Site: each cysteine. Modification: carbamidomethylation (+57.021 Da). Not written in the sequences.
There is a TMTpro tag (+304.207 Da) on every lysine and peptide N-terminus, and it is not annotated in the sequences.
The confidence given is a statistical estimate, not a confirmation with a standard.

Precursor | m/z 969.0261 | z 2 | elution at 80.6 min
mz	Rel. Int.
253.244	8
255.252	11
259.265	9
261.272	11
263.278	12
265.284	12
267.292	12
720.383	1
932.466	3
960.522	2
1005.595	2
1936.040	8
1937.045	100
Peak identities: 1937.045 [p], 932.466 [b6], 1005.595 [y6], 960.522 [p-NH3++], 720.383 [b4]
Candidates, best first:
- GQTEPDPTQDIK (confidence 60%)
- another sequence or form (confidence 40%)

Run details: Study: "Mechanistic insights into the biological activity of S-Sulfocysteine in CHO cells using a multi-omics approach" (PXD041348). Biological source: Cricetulus griseus. Enzymatic digestion was performed using trypsin. Instrument of acquisition: timsTOF Pro.